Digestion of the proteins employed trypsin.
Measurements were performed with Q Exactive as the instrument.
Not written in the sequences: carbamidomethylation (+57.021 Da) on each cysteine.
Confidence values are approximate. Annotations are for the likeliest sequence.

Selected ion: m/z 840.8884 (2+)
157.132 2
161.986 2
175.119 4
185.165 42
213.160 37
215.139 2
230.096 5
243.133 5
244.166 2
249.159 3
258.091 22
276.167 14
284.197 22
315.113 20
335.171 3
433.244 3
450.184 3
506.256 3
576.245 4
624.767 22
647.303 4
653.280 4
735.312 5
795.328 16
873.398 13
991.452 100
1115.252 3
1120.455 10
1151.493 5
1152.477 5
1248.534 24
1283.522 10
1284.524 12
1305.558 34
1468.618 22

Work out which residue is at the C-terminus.
R, that is, arginine.

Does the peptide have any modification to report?
No, none to report.

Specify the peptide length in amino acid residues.
14 residues in total.

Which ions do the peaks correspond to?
{"175.119": "y1", "185.165": "a2", "213.160": "b2", "230.096": "PC-CO internal", "258.091": "PC internal", "276.167": "y2", "315.113": "GPC internal", "433.244": "b4", "506.256": "y4", "576.245": "y9++", "624.767": "y10++", "653.280": "y11++", "795.328": "y6", "991.452": "y8", "1151.493": "y9", "1248.534": "y10", "1305.558": "y11", "1468.618": "y12"}

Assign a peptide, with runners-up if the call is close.
1. IVYGPCPVCETETR (99%)